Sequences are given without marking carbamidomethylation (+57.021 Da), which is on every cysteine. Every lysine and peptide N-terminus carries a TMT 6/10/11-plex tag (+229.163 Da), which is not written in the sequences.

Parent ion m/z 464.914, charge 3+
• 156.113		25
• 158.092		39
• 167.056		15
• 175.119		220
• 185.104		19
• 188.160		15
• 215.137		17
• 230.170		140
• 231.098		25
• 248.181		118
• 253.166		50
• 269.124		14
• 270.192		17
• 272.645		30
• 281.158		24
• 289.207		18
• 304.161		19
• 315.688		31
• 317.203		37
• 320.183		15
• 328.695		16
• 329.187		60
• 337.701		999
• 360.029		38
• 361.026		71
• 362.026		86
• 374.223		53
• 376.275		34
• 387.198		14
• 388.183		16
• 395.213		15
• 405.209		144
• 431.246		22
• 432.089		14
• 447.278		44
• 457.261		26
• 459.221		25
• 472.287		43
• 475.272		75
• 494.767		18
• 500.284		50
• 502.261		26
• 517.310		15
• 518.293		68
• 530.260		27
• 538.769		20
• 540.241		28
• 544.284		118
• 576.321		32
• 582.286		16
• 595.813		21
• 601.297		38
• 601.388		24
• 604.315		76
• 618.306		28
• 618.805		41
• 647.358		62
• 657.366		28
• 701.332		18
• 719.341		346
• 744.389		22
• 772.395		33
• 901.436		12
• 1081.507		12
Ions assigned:
y1 175.119
y2 304.161
y3 405.209
y4^2+ 281.158
y5^2+ 337.701
y6^2+ 395.213
y9^2+ 538.769
b1 317.203
b2 374.223
b3 475.272
b4 604.315
b5 719.341
b7^2+ 494.767
y1-NH3 158.092
y3-H2O 387.198
y3-NH3 388.183
y4-NH3 544.284
y4-NH3^2+ 272.645
y5-NH3 657.366
y5-H2O^2+ 328.695
y5-NH3^2+ 329.187
y6-NH3 772.395
y7-NH3 901.436
y9-NH3^2+ 530.260
b3-H2O 457.261
b5-H2O 701.332
b9-NH3^2+ 601.297
a1 289.207
a3 447.278
a4 576.321
int. TE 231.098
int. LR 270.192
int. LRTE 500.284
tag ion 230.170
Best match: SGTEDLRTER (secure, 99%)
PTMs: only the fixed ones
Calculated mass: 1391.7208 Da
Matched intensity: 74%
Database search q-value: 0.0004
Source protein: EH domain-binding protein 1 (EHBP1, Q8NDI1)
Order not fixed by the main ion series: none

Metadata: Organism(s): Homo sapiens. Sample conditions: material: lung tissue; clinical group: never-smoker lung adenocarcinoma without EGFR or ALK alteration; extract: tryptic peptides, high-pH reversed-phase fraction, global proteome; fraction: 8. Enzyme used for proteolysis: trypsin. Instrument used: Q Exactive. Fragmentation used: HCD.